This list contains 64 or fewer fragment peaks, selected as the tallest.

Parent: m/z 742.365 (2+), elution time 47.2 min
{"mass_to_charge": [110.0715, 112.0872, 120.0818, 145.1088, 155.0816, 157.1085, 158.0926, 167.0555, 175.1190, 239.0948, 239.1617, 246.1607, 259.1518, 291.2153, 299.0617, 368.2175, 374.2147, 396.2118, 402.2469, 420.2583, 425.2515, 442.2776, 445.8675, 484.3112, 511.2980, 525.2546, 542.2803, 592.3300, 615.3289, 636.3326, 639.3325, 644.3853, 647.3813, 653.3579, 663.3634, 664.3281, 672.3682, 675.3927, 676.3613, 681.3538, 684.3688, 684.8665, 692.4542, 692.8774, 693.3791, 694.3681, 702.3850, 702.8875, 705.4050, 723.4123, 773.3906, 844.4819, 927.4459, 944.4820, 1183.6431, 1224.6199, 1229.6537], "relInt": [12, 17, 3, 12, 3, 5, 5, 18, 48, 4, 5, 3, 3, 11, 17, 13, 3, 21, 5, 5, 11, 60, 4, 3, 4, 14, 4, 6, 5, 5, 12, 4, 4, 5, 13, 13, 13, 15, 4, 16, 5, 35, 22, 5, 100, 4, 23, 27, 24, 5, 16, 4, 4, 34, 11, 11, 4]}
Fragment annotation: 175.1190: y(1) | 442.2776: y(4) | 259.1518: b(2) | 396.2118: b(3) | 525.2546: b(4) | 681.3538: b(5) | 157.1085: y(1)-H2O | 158.0926: y(1)-NH3 | 425.2515: y(4)-NH3 | 511.2980: y(5)-H3PO4 | 705.4050: y(7)-H3PO4 | 664.3281: b(5)-NH3 | 944.4820: b(8)-H3PO4 | 368.2175: a(3) | 653.3579: a(5) | 693.3791: parent-H3PO4 2+ | 155.0816: internal-PG | 110.0715: immonium H | 112.0872: immonium R-NH3 | 145.1088: cleaved tag
Call: [+144.1021]-GGHERPPS[+79.9663]PGLR [secure, 99%]
Modifications: an iTRAQ 4-plex tag on the N-terminus and phosphorylation on S8 | Share of listed intensity explained: 55% | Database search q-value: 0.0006 | Residues whose order the peaks leave open: G1-G2, P6-S8, P9-L11

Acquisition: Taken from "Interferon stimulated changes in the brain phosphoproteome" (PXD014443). Sample origin: Mus musculus. The proteins had been digested by trypsin. Instrument = Q Exactive.